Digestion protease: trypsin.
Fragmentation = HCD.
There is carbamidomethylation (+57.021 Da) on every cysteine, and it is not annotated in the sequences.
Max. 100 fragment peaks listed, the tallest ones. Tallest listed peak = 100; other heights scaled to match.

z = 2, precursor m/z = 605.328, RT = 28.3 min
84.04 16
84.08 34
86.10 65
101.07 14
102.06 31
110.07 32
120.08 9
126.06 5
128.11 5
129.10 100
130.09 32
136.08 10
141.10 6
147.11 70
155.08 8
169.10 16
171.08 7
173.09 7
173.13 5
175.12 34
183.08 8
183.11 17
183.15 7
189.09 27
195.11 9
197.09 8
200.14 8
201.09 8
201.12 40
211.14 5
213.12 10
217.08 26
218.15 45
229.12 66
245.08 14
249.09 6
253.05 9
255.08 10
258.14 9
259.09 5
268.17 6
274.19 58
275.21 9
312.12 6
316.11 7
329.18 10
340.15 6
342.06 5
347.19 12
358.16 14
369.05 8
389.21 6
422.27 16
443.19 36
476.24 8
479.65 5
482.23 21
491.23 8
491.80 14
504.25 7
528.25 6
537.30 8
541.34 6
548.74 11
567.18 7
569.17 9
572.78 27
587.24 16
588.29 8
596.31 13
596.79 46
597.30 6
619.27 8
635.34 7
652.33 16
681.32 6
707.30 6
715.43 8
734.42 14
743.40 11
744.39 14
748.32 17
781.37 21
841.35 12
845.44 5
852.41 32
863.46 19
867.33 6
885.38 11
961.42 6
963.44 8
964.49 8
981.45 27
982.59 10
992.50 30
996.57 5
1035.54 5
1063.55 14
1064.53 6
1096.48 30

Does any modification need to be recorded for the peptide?
No modification to report.

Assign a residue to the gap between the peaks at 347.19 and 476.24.
The gap amounts to 129.05; the matching residue is glutamate (E) at residue mass 129.04.

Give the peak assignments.
147.11 [y1] | 218.15 [y2] | 347.19 [y3] | 476.24 [y4] | 734.42 [b6] | 863.46 [b7] | 992.50 [b8] | 1063.55 [b9] | 129.10 [y1-H2O] | 130.09 [y1-NH3] | 200.14 [y2-H2O] | 201.12 [y2-NH3] | 329.18 [y3-H2O] | 1035.54 [y9-H2O] | 340.15 [VEE-H2O internal] | 358.16 [VEE internal] | 84.04 [imm. E-H2O] | 84.08 [imm. K-NH3] | 86.10 [imm. L/I] | 102.06 [imm. E] | 136.08 [imm. Y]

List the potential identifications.
1) RTIYTVEEAK (99%)

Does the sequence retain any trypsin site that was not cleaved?
The enzyme failed to cut after R1, giving a count of 1.

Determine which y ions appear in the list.
y1, y2, y3 and y4.